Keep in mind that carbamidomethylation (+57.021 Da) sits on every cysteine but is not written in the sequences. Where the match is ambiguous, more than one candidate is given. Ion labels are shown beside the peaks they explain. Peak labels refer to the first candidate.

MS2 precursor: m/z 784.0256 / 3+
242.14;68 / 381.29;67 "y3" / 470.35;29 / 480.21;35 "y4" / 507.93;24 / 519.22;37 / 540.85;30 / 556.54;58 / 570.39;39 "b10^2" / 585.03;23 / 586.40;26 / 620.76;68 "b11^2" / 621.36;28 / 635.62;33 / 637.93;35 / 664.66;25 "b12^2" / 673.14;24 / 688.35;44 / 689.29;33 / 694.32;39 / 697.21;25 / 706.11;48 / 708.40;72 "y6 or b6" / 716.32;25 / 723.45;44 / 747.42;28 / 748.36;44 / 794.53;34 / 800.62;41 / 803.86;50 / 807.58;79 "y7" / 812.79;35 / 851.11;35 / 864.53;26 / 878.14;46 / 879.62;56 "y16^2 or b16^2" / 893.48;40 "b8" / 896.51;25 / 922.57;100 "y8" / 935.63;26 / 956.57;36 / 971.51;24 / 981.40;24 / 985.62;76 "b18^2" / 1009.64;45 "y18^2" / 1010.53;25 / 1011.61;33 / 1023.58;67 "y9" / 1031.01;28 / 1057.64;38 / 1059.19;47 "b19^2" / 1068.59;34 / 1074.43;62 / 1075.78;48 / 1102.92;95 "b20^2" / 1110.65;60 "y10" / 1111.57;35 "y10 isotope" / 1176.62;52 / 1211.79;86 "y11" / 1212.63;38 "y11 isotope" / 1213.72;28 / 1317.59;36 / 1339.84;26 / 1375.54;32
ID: DCGIM[Oxidation]DGKM[Oxidation]VTSTDVDIVFSK
Assignment confidence: firm, 99%
Could also be: none in contention
Mods: oxidation on M5 and oxidation on M9
Error: +0.5 ppm
Cleavages seen: 11 of 20
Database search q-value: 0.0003
Protein: Tubulin polymerization promoting protein family member 2 (TPPP2, A0A8D0QLY7)
Location: 36-56
Species: Sus scrofa
Observed mass: 2349.055 Da
Stretches of unproven order: D1-G3, I4-K8, M9-V10, V15-I17

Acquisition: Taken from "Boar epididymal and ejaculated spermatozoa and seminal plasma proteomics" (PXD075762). Source organism: Sus scrofa domesticus. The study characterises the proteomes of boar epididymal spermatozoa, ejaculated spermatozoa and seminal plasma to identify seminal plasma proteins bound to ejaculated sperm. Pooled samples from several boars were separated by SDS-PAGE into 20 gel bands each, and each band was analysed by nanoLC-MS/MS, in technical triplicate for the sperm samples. Experimental condition: strain: Pietrain; material: epididymal spermatozoa; health: mature fertile; fraction: gel band 16; extract: SDS extraction, SDS-PAGE in-gel tryptic digest. Enzyme used for proteolysis: trypsin. Instrument: LTQ Orbitrap Velos; fragmentation: CID. Fragment tolerance: 0.5 m/z.